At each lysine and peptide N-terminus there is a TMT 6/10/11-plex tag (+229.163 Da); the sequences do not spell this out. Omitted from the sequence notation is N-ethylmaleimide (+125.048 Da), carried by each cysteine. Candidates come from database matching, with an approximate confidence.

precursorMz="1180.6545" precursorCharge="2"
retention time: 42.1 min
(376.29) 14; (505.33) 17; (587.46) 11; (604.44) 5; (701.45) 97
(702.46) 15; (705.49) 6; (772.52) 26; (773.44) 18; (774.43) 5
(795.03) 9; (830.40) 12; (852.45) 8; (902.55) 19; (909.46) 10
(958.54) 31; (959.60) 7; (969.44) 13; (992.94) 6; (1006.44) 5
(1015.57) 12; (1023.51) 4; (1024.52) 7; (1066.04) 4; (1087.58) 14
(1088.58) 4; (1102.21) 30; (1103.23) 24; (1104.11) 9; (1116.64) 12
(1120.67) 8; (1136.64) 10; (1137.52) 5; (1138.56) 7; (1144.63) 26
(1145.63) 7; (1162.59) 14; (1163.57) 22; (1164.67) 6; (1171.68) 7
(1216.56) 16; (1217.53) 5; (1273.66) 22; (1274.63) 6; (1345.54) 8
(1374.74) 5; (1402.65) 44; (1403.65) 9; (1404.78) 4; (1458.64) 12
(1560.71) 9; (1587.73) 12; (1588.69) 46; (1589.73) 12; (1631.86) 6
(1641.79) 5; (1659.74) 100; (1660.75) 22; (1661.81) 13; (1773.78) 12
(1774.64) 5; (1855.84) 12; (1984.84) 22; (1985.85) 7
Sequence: KGEELEEEWAPVEK
P(correct): 0.99
Modifications: only the fixed ones | Formula: C98[13C]12H173N20[15N]3O33 | Monoisotopic mass: 2359.2880 Da | Intensity explained: 76% | Bond coverage: 12 of 13 | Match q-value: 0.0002 | Organism: Mus musculus | Observed mass: 2359.294 Da
Marked peaks: 376.29 (y1), 505.33 (y2), 587.46 (b1), 604.44 (y3), 701.45 (y4), 702.46 (y4 isotope), 772.52 (y5), 830.40 (b10 2+), 902.55 (b4), 958.54 (y6), 959.60 (y6 isotope), 992.94 (b13 2+), 1015.57 (b5), 1087.58 (y7), 1088.58 (y7 isotope), 1116.64 (a6), 1144.63 (b6), 1145.63 (b6 isotope), 1171.68 (precursor-H2O 2+), 1216.56 (y8), 1217.53 (y8 isotope), 1273.66 (b7), 1274.63 (b7 isotope), 1345.54 (y9), 1374.74 (a8), 1402.65 (b8), 1403.65 (b8 isotope), 1458.64 (y10), 1560.71 (a9), 1587.73 (y11), 1588.69 (b9), 1589.73 (b9 isotope), 1631.86 (a10), 1641.79 (b10-H2O), 1659.74 (b10), 1660.75 (b10 isotope), 1773.78 (y13), 1774.64 (y13 isotope), 1855.84 (b12), 1984.84 (b13), 1985.85 (b13 isotope)

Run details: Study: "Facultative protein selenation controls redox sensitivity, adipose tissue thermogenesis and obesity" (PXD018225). The sample was obtained from Mus musculus. Peptides were produced with trypsin as the protease. Note that the data were acquired on LTQ Orbitrap Velos with CID fragmentation. Fragment tolerance: 0.5 m/z.